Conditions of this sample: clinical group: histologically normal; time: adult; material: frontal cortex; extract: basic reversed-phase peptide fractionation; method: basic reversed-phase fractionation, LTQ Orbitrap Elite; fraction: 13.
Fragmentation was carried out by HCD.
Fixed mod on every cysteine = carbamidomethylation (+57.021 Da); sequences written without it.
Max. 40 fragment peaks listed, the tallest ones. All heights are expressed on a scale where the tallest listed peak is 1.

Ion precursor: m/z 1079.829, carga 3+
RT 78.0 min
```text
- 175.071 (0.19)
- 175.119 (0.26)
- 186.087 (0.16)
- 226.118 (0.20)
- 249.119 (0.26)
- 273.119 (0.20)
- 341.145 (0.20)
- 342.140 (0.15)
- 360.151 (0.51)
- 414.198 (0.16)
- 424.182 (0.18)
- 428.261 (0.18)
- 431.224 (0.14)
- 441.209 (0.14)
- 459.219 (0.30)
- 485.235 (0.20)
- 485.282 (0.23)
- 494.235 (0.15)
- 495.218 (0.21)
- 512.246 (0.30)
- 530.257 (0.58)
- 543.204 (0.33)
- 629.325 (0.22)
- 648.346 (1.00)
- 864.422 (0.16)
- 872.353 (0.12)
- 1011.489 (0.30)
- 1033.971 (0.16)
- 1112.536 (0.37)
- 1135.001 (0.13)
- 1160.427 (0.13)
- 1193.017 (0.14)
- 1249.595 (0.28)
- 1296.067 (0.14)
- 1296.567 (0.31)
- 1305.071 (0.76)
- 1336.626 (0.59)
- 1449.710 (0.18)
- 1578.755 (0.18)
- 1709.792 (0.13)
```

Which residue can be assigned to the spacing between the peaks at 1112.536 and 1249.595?
Subtraction gives 137.059, which matches the residue mass of histidine (H) (137.059).

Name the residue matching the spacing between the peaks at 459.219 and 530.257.
A difference of 71.038 is observed; it matches alanine (A), residue mass 71.037.

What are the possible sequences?
1) SSGQVAVPQDSDGGGWMEISHTFTDYGPGVR (0.90)

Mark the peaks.
b(2) 175.071; y(1) 175.119; int GQ 186.087; int PQ 226.118; int SGQ 273.119; int PQD 341.145; b(4)-H2O 342.140; b(4) 360.151; y(4) 428.261; a(5) 431.224; b(5)-H2O 441.209; b(5) 459.219; y(5) 485.282; b(6)-H2O 512.246; b(6) 530.257; int PQDSD 543.204; b(7) 629.325; y(6) 648.346; y(8) 864.422; y(9) 1011.489; y(19)(2+) 1033.971; y(10) 1112.536; y(21)(2+) 1135.001; y(11) 1249.595; y(24)-H2O(2+) 1296.067; y(24)-NH3(2+) 1296.567; y(24)(2+) 1305.071; y(12) 1336.626; y(13) 1449.710; y(14) 1578.755; y(15) 1709.792

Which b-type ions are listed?
b2, b4, b5, b6 and b7.

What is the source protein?
F-box only protein 2 (FBXO2, Q9UK22), residues 235 to 265.